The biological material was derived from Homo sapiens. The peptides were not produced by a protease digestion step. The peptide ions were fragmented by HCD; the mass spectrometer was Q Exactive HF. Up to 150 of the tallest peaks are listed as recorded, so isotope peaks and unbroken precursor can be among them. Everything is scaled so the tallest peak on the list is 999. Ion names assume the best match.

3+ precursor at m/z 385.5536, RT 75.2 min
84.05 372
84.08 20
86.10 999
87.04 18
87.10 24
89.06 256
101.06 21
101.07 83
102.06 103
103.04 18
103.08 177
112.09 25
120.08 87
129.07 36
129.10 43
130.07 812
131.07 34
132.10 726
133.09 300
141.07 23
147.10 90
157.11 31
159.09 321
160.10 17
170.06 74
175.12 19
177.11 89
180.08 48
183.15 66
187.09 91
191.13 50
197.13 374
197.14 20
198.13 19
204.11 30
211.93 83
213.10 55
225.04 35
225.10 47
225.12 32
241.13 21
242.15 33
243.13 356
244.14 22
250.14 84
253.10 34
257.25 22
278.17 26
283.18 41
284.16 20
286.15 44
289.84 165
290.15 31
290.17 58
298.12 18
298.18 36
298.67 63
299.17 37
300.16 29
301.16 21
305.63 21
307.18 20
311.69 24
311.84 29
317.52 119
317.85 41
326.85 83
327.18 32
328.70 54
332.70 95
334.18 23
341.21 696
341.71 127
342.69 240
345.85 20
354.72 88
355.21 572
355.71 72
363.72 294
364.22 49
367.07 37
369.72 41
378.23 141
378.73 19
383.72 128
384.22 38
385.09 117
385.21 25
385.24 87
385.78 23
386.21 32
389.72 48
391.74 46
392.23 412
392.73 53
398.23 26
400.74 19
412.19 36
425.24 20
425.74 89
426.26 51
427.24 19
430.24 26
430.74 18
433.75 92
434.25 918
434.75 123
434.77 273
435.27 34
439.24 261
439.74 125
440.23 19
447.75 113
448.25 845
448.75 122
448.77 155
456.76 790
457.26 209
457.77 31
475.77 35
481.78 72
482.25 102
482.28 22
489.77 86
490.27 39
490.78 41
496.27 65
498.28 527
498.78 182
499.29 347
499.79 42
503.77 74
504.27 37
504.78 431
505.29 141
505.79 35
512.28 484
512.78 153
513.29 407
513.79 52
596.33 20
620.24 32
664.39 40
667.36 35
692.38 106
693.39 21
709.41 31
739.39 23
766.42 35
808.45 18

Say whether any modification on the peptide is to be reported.
No, there is none to report.

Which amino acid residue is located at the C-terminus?
That is leucine or isoleucine (L/I).

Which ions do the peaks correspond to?
y1 at 132.10, b2 at 286.15, b4^2+ at 250.14, b5 at 596.33, b5^2+ at 298.67, b6 at 709.41, b6^2+ at 355.21, b7^2+ at 448.25, b8^2+ at 512.28, y2-H2O at 242.15, y2-NH3 at 243.13, y6-NH3^2+ at 398.23, b4-NH3 at 482.25, b5-NH3^2+ at 290.15, b6-NH3 at 692.38, b8-NH3^2+ at 503.77, EGRP internal at 440.23, imm E-H2O at 84.05, imm L/I at 86.10, imm Q at 101.07, imm E at 102.06, imm R-NH3 at 112.09, imm W at 159.09, imm L/I M+1 at 87.10, imm W M+1 at 160.10, y2-NH3 M+1 at 244.14, b5^2+ M+1 at 299.17, b6^2+ M+1 at 355.71, b7^2+ M+1 at 448.75, b8-NH3^2+ M+1 at 504.27, b8^2+ M+1 at 512.78, b6-NH3 M+1 at 693.39

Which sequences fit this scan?
REGRPIWQL, very strong

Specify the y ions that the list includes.
y1.

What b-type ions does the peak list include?
b2, b4, b5, b6, b7 and b8.

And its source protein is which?
3-hydroxy-3-methylglutaryl-coenzyme A reductase (HMGCR, P04035), residues 227 to 235.